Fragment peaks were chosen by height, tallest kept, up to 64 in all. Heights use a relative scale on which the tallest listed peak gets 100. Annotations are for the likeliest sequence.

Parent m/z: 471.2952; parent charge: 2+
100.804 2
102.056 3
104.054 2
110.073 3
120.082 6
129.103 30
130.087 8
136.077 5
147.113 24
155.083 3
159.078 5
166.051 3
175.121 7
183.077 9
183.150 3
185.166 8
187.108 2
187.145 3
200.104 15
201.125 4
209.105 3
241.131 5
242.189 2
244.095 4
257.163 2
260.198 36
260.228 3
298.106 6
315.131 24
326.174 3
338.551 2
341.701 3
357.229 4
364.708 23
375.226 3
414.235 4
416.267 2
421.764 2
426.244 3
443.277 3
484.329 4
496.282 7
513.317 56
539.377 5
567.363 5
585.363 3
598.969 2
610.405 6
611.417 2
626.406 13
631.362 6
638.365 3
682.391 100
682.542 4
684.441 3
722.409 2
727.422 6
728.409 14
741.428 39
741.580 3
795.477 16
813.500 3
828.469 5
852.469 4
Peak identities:
mz,ion
682.39,b6
260.20,y2
129.10,y1-H2O
147.11,y1
795.48,b7
130.09,y1-NH3
567.36,b5
241.13,b2-NH3
357.23,b3
341.70,b6++
326.17,internal-PID
375.23,y3
585.36,y5
242.19,y2-H2O
Peptide: TRVPIDLK
ID confidence: 0.98
Elemental formula: C42H76N12O12
Peptide ends: one end was not made by the enzyme
Order not fixed by the main ion series: T1-V3, P4-I5

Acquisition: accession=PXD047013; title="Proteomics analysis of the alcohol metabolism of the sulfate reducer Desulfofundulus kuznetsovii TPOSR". Sample: Desulfofundulus sp. TPOSR. Experimental condition: strain: TPOSR (DSM 110707); genome: GCF_011393055.1; material: cells; time: mid-exponential phase. For digestion, trypsin was used. The peptide ions were fragmented by HCD; the mass spectrometer was Orbitrap Exploris 480.